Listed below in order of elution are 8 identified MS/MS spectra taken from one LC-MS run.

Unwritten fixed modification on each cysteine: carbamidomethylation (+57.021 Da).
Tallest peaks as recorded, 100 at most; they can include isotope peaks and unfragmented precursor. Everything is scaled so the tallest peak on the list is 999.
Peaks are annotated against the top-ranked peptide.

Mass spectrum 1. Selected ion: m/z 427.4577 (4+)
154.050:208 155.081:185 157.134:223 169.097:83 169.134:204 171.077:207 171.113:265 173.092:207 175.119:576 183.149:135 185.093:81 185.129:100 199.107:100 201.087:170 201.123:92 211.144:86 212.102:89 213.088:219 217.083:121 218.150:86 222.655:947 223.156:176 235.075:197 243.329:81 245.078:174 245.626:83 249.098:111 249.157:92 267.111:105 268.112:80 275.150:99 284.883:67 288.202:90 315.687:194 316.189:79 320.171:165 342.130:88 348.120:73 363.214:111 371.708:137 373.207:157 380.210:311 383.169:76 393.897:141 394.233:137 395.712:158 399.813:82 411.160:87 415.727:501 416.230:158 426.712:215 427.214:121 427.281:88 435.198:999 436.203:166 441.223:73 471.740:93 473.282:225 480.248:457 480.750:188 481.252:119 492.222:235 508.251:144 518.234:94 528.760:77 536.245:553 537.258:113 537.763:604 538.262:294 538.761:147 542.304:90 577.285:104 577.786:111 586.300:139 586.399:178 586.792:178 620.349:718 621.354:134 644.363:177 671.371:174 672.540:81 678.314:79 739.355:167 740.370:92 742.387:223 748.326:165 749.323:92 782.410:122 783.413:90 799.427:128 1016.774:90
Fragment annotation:
* 175.119 = y1
* 222.655 = y3(2+)
* 315.687 = y5(2+)
* 380.210 = y6(2+)
* 415.727 = y7(2+)
* 480.248 = y8(2+)
* 537.763 = y9(2+)
* 320.171 = b2
* 435.198 = b3
* 536.245 = b4
* 748.326 = b6
* 542.304 = y4-NH3
* 742.387 = y6-NH3
* 471.740 = y8-NH3(2+)
* 528.760 = y9-H2O(2+)
* 577.285 = y10-H2O(2+)
* 518.234 = b4-H2O
* 508.251 = a4
* 171.113 = int. TP-CO
* 173.092 = int. EA-CO
* 185.093 = int. PD-CO
* 199.107 = int. TP
* 201.087 = int. EA
* 213.088 = int. PD
* 217.083 = int. DT
* 245.078 = int. DE
* 342.130 = int. PDE
* 223.156 = y3(2+) 13C
* 316.189 = y5(2+) 13C
* 416.230 = y7(2+) 13C
* 436.203 = b3 13C
* 480.750 = y8(2+) 13C
* 481.252 = y8(2+) 13C2
* 538.262 = y9(2+) 13C
* 538.761 = y9(2+) 13C2
* 577.786 = y10-H2O(2+) 13C
* 749.323 = b6 13C
Peptide call: RYDTPDEAEADIRR
Confidence: 0.99
Runners-up: n/a
Formula: C70H111N23O27
Bonds covered: 10 of 13
Observed mass: 1705.802 Da

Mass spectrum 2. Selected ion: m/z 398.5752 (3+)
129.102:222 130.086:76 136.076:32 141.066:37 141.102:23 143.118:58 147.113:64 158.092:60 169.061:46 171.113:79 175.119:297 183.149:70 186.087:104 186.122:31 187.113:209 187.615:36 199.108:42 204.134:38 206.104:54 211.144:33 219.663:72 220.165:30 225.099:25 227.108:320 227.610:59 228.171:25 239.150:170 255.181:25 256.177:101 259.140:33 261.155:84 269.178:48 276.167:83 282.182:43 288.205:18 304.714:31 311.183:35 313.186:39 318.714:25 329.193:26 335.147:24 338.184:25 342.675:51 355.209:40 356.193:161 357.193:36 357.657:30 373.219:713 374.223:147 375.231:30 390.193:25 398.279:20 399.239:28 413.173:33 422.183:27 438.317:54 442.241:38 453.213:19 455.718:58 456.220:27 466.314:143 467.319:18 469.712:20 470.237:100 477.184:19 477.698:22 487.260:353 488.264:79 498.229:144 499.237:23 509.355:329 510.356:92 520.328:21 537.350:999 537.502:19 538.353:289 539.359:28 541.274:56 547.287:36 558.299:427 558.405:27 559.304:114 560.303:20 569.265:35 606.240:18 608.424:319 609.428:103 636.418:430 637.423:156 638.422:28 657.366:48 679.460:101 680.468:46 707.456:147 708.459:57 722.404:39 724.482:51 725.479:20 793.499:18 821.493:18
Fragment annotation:
* 175.119 = y1
* 276.167 = y2
* 373.219 = y3
* 187.113 = y3(2+)
* 487.260 = y4
* 558.299 = y5
* 657.366 = y6
* 256.177 = b2
* 466.314 = b4
* 537.350 = b5
* 269.178 = b5(2+)
* 636.418 = b6
* 318.714 = b6(2+)
* 707.456 = b7
* 821.493 = b8
* 158.092 = y1-NH3
* 259.140 = y2-NH3
* 355.209 = y3-H2O
* 356.193 = y3-NH3
* 470.237 = y4-NH3
* 541.274 = y5-NH3
* 239.150 = b2-NH3
* 520.328 = b5-NH3
* 438.317 = a4
* 509.355 = a5
* 608.424 = a6
* 679.460 = a7
* 793.499 = a8
* 143.118 = int. AV-CO
* 171.113 = int. AV
* 183.149 = int. PL-CO
* 186.087 = int. AN
* 199.108 = int. PT
* 211.144 = int. PL
* 282.182 = int. PLA
* 187.615 = y3(2+) 13C
* 357.193 = y3-NH3 13C
* 374.223 = y3 13C
* 467.319 = b4 13C
* 488.264 = y4 13C
* 510.356 = a5 13C
* 538.353 = b5 13C
* 539.359 = b5 13C2
* 559.304 = y5 13C
* 560.303 = y5 13C2
* 609.428 = a6 13C
* 637.423 = b6 13C
* 638.422 = b6 13C2
* 680.468 = a7 13C
* 708.459 = b7 13C
Peptide call: VRPLAVANPTR
Confidence: 0.99
Runners-up: n/a
Formula: C52H92N18O14
Bonds covered: 8 of 10
Observed mass: 1192.704 Da

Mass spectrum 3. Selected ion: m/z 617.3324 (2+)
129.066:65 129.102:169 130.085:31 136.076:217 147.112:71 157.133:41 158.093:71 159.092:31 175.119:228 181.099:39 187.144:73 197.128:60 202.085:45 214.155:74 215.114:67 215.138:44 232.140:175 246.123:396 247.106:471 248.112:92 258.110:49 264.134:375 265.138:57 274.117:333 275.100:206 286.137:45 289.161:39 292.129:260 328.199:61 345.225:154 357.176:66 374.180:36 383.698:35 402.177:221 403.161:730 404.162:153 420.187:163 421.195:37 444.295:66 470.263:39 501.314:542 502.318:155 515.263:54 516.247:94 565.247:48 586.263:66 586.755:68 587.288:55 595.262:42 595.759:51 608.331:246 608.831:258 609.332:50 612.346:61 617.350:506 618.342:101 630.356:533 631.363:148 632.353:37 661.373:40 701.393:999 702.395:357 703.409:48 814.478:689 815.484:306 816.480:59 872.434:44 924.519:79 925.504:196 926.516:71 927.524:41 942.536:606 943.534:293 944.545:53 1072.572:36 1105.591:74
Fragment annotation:
* 175.119 = y1
* 232.140 = y2
* 345.225 = y3
* 444.295 = y4
* 501.314 = y5
* 630.356 = y6
* 701.393 = y7
* 814.478 = y8
* 942.536 = y9
* 1105.591 = y10
* 292.129 = b2
* 420.187 = b3
* 158.093 = y1-NH3
* 215.114 = y2-NH3
* 328.199 = y3-NH3
* 612.346 = y6-H2O
* 924.519 = y9-H2O
* 925.504 = y9-NH3
* 274.117 = b2-H2O
* 275.100 = b2-NH3
* 402.177 = b3-H2O
* 403.161 = b3-NH3
* 515.263 = b4-H2O
* 516.247 = b4-NH3
* 587.288 = b5-NH3
* 264.134 = a2
* 608.331 = p-H2O(2+)
* 258.110 = int. AEG
* 286.137 = int. EGV
* 357.176 = int. AEGV
* 136.076 = Imm-Y
* 265.138 = a2 13C
* 404.162 = b3-NH3 13C
* 421.195 = b3 13C
* 502.318 = y5 13C
* 608.831 = p-H2O(2+) 13C
* 609.332 = p-H2O(2+) 13C2
* 631.363 = y6 13C
* 702.395 = y7 13C
* 815.484 = y8 13C
* 816.480 = y8 13C2
* 926.516 = y9-NH3 13C
* 927.524 = y9-NH3 13C2
* 943.534 = y9 13C
* 944.545 = y9 13C2
Peptide call: QYQLAEGVIGR
Confidence: 0.99
Runners-up: n/a
Formula: C54H88N16O17
Bonds covered: 10 of 10
Observed mass: 1232.650 Da

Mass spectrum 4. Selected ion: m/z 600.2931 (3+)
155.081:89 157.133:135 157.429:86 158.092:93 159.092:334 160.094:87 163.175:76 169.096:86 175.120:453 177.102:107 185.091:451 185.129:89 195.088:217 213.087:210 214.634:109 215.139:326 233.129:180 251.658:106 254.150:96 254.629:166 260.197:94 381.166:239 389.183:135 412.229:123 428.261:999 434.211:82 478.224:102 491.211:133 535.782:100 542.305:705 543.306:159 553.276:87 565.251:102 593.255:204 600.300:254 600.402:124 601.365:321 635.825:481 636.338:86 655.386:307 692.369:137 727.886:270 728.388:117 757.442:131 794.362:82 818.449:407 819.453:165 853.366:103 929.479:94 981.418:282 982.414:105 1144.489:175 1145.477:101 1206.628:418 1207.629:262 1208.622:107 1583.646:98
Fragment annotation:
* 175.120 = y1
* 428.261 = y4
* 214.634 = y4(2+)
* 542.305 = y5
* 655.386 = y6
* 818.449 = y7
* 1206.628 = y10
* 213.087 = b2
* 593.255 = b5
* 853.366 = b7
* 981.418 = b8
* 491.211 = b8(2+)
* 1144.489 = b9
* 158.092 = y1-NH3
* 929.479 = y8-NH3
* 185.091 = a2
* 565.251 = a5
* 155.081 = int. PG
* 195.088 = int. GH
* 254.150 = int. PGV
* 381.166 = int. WGH
* 389.183 = int. PYQ
* 159.092 = Imm-W
* 160.094 = Imm-W 13C
* 543.306 = y5 13C
* 819.453 = y7 13C
* 982.414 = b8 13C
* 1207.629 = y10 13C
* 1208.622 = y10 13C2
Peptide call: DPWGHPYQYLNPGVR
Confidence: 0.99
Runners-up: n/a
Formula: C84H115N23O22
Bonds covered: 8 of 14
Observed mass: 1797.857 Da

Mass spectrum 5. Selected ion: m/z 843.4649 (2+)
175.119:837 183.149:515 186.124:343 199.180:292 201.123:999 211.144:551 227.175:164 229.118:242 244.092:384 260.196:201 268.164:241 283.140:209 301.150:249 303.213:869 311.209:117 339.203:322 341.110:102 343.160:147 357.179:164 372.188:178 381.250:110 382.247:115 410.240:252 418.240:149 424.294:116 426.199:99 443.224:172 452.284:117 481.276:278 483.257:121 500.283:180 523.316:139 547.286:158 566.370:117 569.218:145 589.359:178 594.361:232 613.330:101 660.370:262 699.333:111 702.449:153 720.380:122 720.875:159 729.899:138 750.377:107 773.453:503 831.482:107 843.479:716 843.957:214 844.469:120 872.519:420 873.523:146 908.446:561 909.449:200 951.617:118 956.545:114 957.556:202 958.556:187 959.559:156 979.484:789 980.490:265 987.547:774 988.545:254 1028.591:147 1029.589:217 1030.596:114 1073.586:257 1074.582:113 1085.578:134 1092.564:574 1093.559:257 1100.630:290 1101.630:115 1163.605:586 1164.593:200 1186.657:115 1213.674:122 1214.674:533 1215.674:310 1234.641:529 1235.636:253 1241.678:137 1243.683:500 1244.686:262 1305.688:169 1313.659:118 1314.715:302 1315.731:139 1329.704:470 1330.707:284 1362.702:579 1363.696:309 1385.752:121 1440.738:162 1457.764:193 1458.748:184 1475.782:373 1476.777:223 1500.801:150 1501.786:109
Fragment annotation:
* 175.119 = y1
* 500.283 = y4
* 750.377 = y6
* 908.446 = y8
* 979.484 = y9
* 1092.564 = y10
* 1163.605 = y11
* 1234.641 = y12
* 1305.688 = y13
* 1362.702 = y14
* 1475.782 = y15
* 211.144 = b2
* 381.250 = b4
* 452.284 = b5
* 594.361 = b7
* 1186.657 = b13
* 483.257 = y4-NH3
* 1457.764 = y15-H2O
* 1458.748 = y15-NH3
* 183.149 = a2
* 424.294 = a5
* 566.370 = a7
* 268.164 = int. PLG
* 339.203 = int. PLGA
* 410.240 = int. PLGAA
* 481.276 = int. PLGAAA
* 909.449 = y8 13C
* 980.490 = y9 13C
* 1093.559 = y10 13C
* 1235.636 = y12 13C
* 1363.696 = y14 13C
* 1476.777 = y15 13C
Peptide call: LPLGAAALAGTSYPIDR
Confidence: 0.99
Runners-up: n/a
Formula: C76H124N20O23
Bonds covered: 11 of 16
Observed mass: 1684.915 Da

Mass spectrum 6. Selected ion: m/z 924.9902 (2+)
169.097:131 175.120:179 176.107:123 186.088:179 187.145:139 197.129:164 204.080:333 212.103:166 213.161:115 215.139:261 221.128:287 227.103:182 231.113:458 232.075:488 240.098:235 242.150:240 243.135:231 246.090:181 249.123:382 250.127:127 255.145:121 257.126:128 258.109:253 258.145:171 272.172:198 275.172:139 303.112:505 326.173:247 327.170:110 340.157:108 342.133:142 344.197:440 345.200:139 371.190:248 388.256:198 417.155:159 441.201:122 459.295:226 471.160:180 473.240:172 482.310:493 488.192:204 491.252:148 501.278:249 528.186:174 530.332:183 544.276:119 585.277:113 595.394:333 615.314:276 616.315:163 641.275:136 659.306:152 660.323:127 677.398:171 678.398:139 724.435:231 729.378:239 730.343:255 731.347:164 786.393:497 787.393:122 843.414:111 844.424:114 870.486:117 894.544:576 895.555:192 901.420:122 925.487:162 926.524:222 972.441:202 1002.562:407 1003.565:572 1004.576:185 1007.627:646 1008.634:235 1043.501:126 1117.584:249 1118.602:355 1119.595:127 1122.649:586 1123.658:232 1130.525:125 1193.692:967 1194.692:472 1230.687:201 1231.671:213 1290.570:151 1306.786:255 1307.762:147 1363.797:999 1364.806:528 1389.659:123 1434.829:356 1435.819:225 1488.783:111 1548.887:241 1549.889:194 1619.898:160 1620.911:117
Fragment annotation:
* 275.172 = y2
* 388.256 = y3
* 459.295 = y4
* 530.332 = y5
* 677.398 = y6
* 1002.562 = y9
* 1117.584 = y10
* 1230.687 = y11
* 249.123 = b2
* 491.252 = b4
* 258.145 = y2-NH3
* 231.113 = b2-H2O
* 344.197 = b3-H2O
* 473.240 = b4-H2O
* 221.128 = a2
* 250.127 = b2 13C
* 345.200 = b3-H2O 13C
* 678.398 = y6 13C
Peptide call: FTIEQIDPEVFAAIQK
Confidence: 0.99
Runners-up: n/a
Formula: C86H133N19O26
Bonds covered: 10 of 15
Observed mass: 1847.966 Da

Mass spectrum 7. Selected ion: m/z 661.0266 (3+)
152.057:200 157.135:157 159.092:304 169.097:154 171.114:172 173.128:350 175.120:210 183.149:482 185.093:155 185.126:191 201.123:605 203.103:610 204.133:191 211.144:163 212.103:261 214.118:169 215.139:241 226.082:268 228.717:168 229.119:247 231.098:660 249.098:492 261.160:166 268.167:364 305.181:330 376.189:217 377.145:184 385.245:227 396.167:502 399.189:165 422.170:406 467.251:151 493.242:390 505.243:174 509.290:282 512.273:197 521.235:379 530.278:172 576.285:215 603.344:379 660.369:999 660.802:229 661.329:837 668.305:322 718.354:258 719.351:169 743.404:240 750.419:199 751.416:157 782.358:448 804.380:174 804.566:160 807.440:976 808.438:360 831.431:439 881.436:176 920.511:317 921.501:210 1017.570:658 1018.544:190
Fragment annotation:
* 204.133 = y2
* 305.181 = y3
* 603.344 = y6
* 750.419 = y7
* 807.440 = y8
* 920.511 = y9
* 1017.570 = y10
* 509.290 = y10(2+)
* 231.098 = b2
* 530.278 = b5
* 201.123 = y4-NH3(2+)
* 399.189 = b4-H2O
* 512.273 = b5-H2O
* 203.103 = a2
* 268.167 = int. PLG
* 385.245 = int. SLLA
* 751.416 = y7 13C
* 808.438 = y8 13C
Peptide call: TEVSLLAYSPLGFGQLTGK
Confidence: 0.99
Runners-up: n/a
Formula: C91H145N21O28
Bonds covered: 9 of 18
Observed mass: 1980.058 Da

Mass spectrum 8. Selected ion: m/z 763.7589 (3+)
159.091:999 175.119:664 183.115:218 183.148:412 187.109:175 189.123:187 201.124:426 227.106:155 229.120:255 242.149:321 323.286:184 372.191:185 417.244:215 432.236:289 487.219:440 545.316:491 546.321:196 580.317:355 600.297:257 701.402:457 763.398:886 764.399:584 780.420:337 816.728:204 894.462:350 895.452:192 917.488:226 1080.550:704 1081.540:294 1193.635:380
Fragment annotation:
* 175.119 = y1
* 417.244 = y3
* 580.317 = y4
* 780.420 = y6
* 894.462 = y7
* 1080.550 = y8
* 1193.635 = y9
* 183.115 = int. VT-H2O
* 201.124 = int. VT
* 242.149 = int. AAV
* 372.191 = int. SGLN
* 159.091 = Imm-W
Peptide call: ASGLNLVTAAVVLWNTVYLER
Confidence: 0.90
Runners-up: n/a
Formula: C105H169N27O30
Bonds covered: 7 of 20
Observed mass: 2288.255 Da

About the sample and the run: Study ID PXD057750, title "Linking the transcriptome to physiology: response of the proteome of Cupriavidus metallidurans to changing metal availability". Sample species: Cupriavidus metallidurans CH34. Sample conditions: medium: Tris-buffered mineral salt medium with sodium gluconate. The proteins underwent trypsin digestion. The instrument was Orbitrap Exploris 480, and the fragmentation method was HCD.